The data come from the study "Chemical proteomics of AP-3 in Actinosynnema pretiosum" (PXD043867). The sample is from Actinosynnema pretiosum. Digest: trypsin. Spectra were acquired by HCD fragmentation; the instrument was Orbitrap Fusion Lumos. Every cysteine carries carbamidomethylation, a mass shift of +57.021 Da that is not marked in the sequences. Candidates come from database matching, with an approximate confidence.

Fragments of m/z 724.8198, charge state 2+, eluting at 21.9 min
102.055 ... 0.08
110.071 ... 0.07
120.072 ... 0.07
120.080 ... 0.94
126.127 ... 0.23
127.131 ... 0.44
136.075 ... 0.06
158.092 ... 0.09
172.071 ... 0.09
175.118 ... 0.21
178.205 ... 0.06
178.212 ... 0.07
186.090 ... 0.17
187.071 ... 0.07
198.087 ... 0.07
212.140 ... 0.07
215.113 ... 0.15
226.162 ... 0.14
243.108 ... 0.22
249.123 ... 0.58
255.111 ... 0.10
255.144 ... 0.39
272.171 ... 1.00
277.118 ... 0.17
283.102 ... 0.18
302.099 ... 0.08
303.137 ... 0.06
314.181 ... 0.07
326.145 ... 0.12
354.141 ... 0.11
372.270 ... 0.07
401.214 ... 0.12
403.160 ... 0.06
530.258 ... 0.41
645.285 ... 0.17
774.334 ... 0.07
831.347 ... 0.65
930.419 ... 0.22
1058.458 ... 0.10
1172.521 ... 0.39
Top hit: FEGGGAVGEDEEPR 99%
PTMs: none
Formula: C60H89N17O25
Cleavages seen: 10 of 13
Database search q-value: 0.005
Protein: Biotin-dependent acyl-coenzyme A carboxylase alpha3 subunit (KCV87_23990, A0AA45L456)
Position in protein: 456-469
Measured neutral mass: 1447.625 Da
Termini: one end was not made by the enzyme
Order taken from the database: F1-E2, G5-A6
Fragment assignments:
102.055 ... 0.08 <imm(E)>
110.071 ... 0.07 <unassigned>
120.072 ... 0.07 <unassigned>
120.080 ... 0.94 <imm(F)>
126.127 ... 0.23 <unassigned>
127.131 ... 0.44 <unassigned>
136.075 ... 0.06 <unassigned>
158.092 ... 0.09 <y1-NH3>
172.071 ... 0.09 <internal GGG>
175.118 ... 0.21 <y1>
178.205 ... 0.06 <unassigned>
178.212 ... 0.07 <unassigned>
186.090 ... 0.17 <unassigned>
187.071 ... 0.07 <internal EG>
198.087 ... 0.07 <unassigned>
212.140 ... 0.07 <unassigned>
215.113 ... 0.15 <unassigned>
226.162 ... 0.14 <unassigned>
243.108 ... 0.22 <internal GGGA>
249.123 ... 0.58 <a2>
255.111 ... 0.10 <unassigned>
255.144 ... 0.39 <y2-NH3>
272.171 ... 1.00 <y2>
277.118 ... 0.17 <b2>
283.102 ... 0.18 <unassigned>
302.099 ... 0.08 <internal GED>
303.137 ... 0.06 <unassigned>
314.181 ... 0.07 <unassigned>
326.145 ... 0.12 <unassigned>
354.141 ... 0.11 <unassigned>
372.270 ... 0.07 <unassigned>
401.214 ... 0.12 <y3>
403.160 ... 0.06 <unassigned>
530.258 ... 0.41 <y4>
645.285 ... 0.17 <y5>
774.334 ... 0.07 <y6>
831.347 ... 0.65 <y7>
930.419 ... 0.22 <y8>
1058.458 ... 0.10 <y10>
1172.521 ... 0.39 <y12>